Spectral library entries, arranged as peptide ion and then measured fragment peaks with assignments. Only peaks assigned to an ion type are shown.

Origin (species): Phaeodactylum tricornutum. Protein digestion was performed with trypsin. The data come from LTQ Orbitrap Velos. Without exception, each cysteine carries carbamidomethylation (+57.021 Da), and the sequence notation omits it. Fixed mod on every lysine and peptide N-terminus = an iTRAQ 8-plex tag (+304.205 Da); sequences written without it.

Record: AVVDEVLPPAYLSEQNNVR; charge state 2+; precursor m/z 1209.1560
BEGIN PEAKS
(175.119, 16) (y1)
(266.148, 5) (PPA internal)
(344.144, 5) (VDE internal)
(348.252, 7) (a1)
(376.246, 100) (b1)
(388.229, 5) (y3)
(429.212, 10) (PPAY internal)
(447.319, 17) (a2)
(475.315, 50) (b2)
(542.295, 8) (PPAYL internal)
(574.383, 13) (b3)
(630.331, 17) (y5)
(689.410, 35) (b4)
(759.382, 4) (y6)
(790.462, 12) (a5)
(818.453, 52) (b5)
(846.411, 5) (y7)
(889.531, 5) (a6)
(917.521, 23) (b6)
(1030.607, 7) (b7)
(1290.638, 13) (y11)
(1369.690, 5) (y12-H2O)
(1370.674, 19) (y12-NH3)
(1387.693, 71) (y12)
(1500.784, 17) (y13)
(1599.848, 7) (y14)
(1728.875, 10) (y15)
(1843.918, 5) (y16)
(1942.973, 6) (y17)
END PEAKS
Certainty: 99%